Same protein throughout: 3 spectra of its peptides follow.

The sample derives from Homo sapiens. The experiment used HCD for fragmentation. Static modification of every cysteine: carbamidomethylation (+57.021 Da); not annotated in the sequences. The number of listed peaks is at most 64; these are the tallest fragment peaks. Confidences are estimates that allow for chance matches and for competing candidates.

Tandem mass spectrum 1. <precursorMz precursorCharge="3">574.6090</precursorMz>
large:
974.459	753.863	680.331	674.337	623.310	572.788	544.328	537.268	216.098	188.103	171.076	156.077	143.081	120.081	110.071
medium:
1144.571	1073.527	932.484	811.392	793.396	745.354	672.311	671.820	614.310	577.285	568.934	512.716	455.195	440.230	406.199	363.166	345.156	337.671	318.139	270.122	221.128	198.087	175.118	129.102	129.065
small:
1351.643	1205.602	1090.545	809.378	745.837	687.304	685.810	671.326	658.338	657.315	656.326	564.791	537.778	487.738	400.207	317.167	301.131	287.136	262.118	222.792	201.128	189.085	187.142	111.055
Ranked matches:
1. NTFNTAVYHPHGLNH | 0.99
Peak annotations: 110.071: imm. H; 120.081: imm. F; 156.077: y1; 188.103: a2; 198.087: b2-H2O; 216.098: b2; 262.118: int FN; 270.122: y2; 287.136: int NTA; 301.131: int YH; 337.671: y6^2; 345.156: b3-H2O; 363.166: b3; 406.199: y7^2; 440.230: y4; 487.738: y8^2; 537.268: y9^2; 568.934: p-NH3^3; 572.788: y10^2; 577.285: y5; 614.310: y11-H2O^2; 623.310: y11^2; 657.315: y6-NH3; 671.326: y12-H2O^2; 671.820: y12-NH3^2; 674.337: y6; 680.331: y12^2; 745.354: y13-NH3^2; 753.863: y13^2; 811.392: y7; 974.459: y8; 1073.527: y9; 1144.571: y10

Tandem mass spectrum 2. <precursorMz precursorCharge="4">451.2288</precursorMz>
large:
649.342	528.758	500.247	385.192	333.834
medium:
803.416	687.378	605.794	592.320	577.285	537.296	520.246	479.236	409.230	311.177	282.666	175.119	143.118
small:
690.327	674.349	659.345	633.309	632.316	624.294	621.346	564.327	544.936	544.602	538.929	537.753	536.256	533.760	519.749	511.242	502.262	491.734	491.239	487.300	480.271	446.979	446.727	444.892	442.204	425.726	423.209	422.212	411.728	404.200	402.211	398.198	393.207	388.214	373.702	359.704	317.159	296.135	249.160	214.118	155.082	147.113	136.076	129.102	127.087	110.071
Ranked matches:
1. GLNHGLGPGPGGNHGAPHR | 0.99
Peak annotations: 110.071: imm. H; 127.087: int GP-CO; 143.118: a2; 155.082: int GP; 175.119: y1; 333.834: y10^3; 373.702: b8^2; 385.192: y12^3; 393.207: b9-H2O^2; 402.211: b9^2; 404.200: y13^3; 409.230: y3; 422.212: b4; 423.209: y8^2; 446.727: p-H2O^4; 446.979: p-H2O^4+i; 479.236: b5; 480.271: y4; 491.734: y10-NH3^2; 500.247: y10^2; 520.246: y11-NH3^2; 528.758: y11^2; 544.602: y17^3; 544.936: y17^3+i; 564.327: a6; 577.285: y12^2; 592.320: b6; 605.794: y13^2; 621.346: a7; 632.316: b7-NH3; 633.309: b14^2; 649.342: b7; 674.349: y6; 803.416: b9

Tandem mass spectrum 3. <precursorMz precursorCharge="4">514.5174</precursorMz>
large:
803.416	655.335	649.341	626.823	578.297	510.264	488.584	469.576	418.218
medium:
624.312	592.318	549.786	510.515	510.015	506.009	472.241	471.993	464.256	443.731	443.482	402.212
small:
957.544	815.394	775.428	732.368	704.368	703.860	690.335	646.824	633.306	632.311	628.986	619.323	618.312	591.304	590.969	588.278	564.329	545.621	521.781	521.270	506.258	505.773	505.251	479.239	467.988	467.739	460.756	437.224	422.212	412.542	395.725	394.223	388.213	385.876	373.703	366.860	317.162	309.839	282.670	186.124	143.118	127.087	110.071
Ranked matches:
1. GLNHGLGPGPGGNHGAPHRPR | 0.99
Peak annotations: 110.071: imm. H; 143.118: a2; 309.839: y8^3; 366.860: y10^3; 373.703: b8^2; 395.725: y7^2; 402.212: b9^2; 418.218: y12^3; 422.212: b4; 437.224: y13^3; 443.482: y18^4; 443.731: y18^4+i; 464.256: y8^2; 469.576: y14^3; 471.993: y19^4; 472.241: y19^4+i; 479.239: b5; 488.584: y15^3; 510.015: p-H2O^4; 510.264: p-NH3^4; 510.515: p-NH3^4+i; 549.786: y10^2; 564.329: a6; 578.297: y11^2; 590.969: y18^3; 591.304: y18^3+i; 592.318: b6; 618.312: y12-NH3^2; 626.823: y12^2; 628.986: y19^3; 632.311: b7-NH3; 633.306: b14^2; 646.824: y13-NH3^2; 649.341: b7; 655.335: y13^2; 703.860: y14^2; 704.368: y14^2+i; 732.368: y15^2; 803.416: b9

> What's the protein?
Mucin-21 (MUC21, Q5SSG8).

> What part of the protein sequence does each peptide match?
NTFNTAVYHPHGLNH (510-524), GLNHGLGPGPGGNHGAPHR (521-539), GLNHGLGPGPGGNHGAPHRPR (521-541).

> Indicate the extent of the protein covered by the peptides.
Out of 566 residues, 32; that is 6%.